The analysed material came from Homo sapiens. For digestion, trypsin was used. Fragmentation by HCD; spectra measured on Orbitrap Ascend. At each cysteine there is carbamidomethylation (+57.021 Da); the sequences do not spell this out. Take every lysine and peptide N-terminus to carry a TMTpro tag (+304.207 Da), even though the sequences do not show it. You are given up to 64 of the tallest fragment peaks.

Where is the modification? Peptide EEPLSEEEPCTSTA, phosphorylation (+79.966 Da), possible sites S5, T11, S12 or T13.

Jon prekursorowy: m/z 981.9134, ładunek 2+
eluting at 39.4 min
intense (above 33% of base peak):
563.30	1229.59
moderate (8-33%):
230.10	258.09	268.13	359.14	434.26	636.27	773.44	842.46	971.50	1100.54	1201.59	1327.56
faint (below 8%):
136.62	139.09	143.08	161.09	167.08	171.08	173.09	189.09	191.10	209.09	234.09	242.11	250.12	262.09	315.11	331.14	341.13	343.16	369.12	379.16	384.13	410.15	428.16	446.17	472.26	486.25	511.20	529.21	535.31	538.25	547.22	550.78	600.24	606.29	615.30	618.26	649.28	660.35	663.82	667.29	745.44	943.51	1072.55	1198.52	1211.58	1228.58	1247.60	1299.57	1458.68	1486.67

It is on S5, making the peptide EEPLS(ph)EEEPCTSTA. The site that agrees with y_6 at 636.27, b_7 at 1198.52 and b_8 at 1327.56 is S5 and not T11. The observation of y_6 at 636.27, b_7 at 1198.52 and b_8 at 1327.56 is consistent with S5 and inconsistent with S12. The fragment evidence, y_2 at 191.10, y_6 at 636.27 and b_8 at 1327.56, agrees with S5 but not with T13.

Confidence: 99%
Peak annotations:
internal-TS-CO 161.09
internal-TS-H2O 171.08
y_2-H2O 173.09
internal-TS 189.09
y_2 191.10
internal-PC-CO 230.10
internal-CT-CO 234.09
internal-PC 258.09
internal-CT 262.09
internal-PCT-H2O 341.13
internal-PCT 359.14
b_1 434.26
internal-PCTS 446.17
a_2 535.31
internal-PCTST 547.22
b_2 563.30
y_6-H2O 618.26
y_6 636.27
b_3 660.35
a_4 745.44
b_4 773.44
b_5-H3PO4 842.46
b_6-H3PO4 971.50
b_7-H3PO4 1100.54
b_7 1198.52
b_8-H3PO4 1229.59
a_8 1299.57
b_8 1327.56
b_10-H3PO4 1486.67